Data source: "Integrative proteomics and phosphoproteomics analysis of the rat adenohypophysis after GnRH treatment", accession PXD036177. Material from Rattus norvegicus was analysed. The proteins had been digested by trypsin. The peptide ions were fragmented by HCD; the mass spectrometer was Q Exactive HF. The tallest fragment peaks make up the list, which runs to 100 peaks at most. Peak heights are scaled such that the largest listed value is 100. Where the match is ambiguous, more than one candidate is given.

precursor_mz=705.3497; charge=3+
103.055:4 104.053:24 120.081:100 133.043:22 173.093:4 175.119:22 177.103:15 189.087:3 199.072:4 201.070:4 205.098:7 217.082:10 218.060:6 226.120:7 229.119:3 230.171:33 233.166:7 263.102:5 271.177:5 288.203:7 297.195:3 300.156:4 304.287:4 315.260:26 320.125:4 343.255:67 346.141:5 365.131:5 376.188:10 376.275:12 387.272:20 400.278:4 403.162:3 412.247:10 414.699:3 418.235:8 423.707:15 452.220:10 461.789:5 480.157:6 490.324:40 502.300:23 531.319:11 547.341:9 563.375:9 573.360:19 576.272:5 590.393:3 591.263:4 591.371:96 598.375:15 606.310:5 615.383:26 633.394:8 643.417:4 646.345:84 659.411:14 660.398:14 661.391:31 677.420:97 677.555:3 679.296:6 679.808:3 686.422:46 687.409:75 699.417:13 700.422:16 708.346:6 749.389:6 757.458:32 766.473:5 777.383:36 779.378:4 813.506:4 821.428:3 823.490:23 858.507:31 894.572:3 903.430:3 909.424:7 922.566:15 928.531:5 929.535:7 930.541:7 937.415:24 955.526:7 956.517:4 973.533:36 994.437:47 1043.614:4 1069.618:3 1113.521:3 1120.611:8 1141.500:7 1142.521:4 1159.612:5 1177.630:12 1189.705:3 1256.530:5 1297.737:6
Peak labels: 175.119 y(1) +R; 288.203 y(2) +I; 387.272 y(3) +V; 502.300 y(4) +D; 615.383 y(5) +L; 686.422 y(6) +A; 757.458 y(7) +A; 858.507 y(8) +T; 973.533 y(9) +D; 1120.611 y(10) +F; 1177.630 y(11) +G; 418.235 b(2) +[TMT6plex]-GM; 531.319 b(3) +L; 646.345 b(4) +D; 777.383 b(5) +M; 937.415 b(6) +C[Carbamidomethyl]; 994.437 b(7) +G; 1141.500 b(8) +F; 1256.530 b(9) +D; 271.177 y(2)-NH3; 955.526 y(9)-H2O; 1159.612 y(11)-H2O; 749.389 a(5); 909.424 a(6); 173.093 int TA; 177.103 int GF-CO; 189.087 int DT-CO; 199.072 int DT-H2O; 205.098 int GF; 217.082 int DT; 218.060 int C[Carbamidomethyl]G; 229.119 int LD; 263.102 int FD; 300.156 int ALD; 320.125 int GFD; 365.131 int C[Carbamidomethyl]GF; 480.157 int C[Carbamidomethyl]GFD; 104.053 Imm-M; 120.081 Imm-F; 133.043 Imm-C(cam); 230.171 whole tag
Match: [TMT6plex]-GMLDMC[Carbamidomethyl]GFDTAALDVIR, probability 99%
Modified residues: a TMT 6/10/11-plex tag on the N-terminus and carbamidomethylation on C6 | Molecular formula: C87[13C]4H149N22[15N]O28S3 | Precursor error: +3.0 ppm | Explained intensity: 49% | Source protein: Ro60, Y RNA binding protein (Ro60, A0ABK0LK12) | Species: Rattus norvegicus | Measured neutral mass: 2113.027 Da